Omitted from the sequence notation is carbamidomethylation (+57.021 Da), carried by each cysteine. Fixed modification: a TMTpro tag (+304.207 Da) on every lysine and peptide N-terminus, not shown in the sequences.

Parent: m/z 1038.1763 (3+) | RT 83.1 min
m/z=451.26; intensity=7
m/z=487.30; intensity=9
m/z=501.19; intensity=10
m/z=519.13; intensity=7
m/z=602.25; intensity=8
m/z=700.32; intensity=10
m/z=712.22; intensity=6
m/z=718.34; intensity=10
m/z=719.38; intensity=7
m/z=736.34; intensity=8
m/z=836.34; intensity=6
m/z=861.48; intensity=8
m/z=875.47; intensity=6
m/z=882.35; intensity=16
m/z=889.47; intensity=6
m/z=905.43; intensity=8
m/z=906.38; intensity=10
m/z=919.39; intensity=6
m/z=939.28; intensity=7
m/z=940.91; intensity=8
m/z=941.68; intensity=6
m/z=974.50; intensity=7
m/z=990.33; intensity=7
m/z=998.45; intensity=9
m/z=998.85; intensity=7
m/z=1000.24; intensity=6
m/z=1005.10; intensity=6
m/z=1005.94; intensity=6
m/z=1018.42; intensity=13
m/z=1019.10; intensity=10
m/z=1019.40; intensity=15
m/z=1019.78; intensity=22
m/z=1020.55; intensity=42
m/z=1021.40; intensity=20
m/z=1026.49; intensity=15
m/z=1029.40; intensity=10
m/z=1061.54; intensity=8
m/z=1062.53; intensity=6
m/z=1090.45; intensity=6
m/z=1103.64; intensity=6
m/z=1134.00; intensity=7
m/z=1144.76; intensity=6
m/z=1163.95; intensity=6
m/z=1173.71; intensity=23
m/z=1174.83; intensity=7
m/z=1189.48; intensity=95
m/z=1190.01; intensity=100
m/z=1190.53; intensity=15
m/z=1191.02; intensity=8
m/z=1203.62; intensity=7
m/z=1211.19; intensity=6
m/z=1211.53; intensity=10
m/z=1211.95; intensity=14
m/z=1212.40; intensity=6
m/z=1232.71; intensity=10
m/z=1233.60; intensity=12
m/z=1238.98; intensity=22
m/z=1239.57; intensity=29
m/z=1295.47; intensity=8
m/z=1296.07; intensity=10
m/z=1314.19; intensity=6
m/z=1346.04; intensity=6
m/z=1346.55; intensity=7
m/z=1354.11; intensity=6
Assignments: y5 at 487.30 | y6 +D at 602.25 | y8 +CL at 875.47 | y9 +D at 990.33 | y10 +A at 1061.54 | y17 2+ at 940.91 | y25 2+ at 1354.11 | b6 at 861.48 | b7 +L at 974.50 | b8 +E at 1103.64 | b9 +E at 1232.71 | b16 2+ at 1026.49 | y10 13C at 1062.53
Sequence: TPSASILEEPLTEQNHADCLDSAGPR (fairly high)
Mods: only the fixed ones
Chemical formula: C124[13C]7H211N35[15N]2O48S
Calculated monoisotopic mass: 3111.5103 Da
Precursor error: -1.1 ppm
Matched intensity: 13%
Bond coverage: 10 of 25
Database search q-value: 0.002
Taxon: Homo sapiens

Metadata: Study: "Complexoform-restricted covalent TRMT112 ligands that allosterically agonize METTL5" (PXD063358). Sample species: Homo sapiens. Recorded for this sample: strain: Ramos; material: cells; extract: streptavidin enrichment of probe-labelled proteins (protein-directed ABPP); method: TMT multiplex, MS3, Orbitrap; multiplexed conditions: DMSO or competitors FWG-1A, FWG-1B, FWG-2A, FWG-2B (50 µM, 3 h) followed by alkyne probes FWG-3A, FWG-3B, FWG-4A, FWG-4B (10 µM, 1 h); fraction: 04. Cleavage enzyme: trypsin. Peptides were fragmented with CID. Low-resolution MS/MS; allow 0.5 m/z on fragment masses.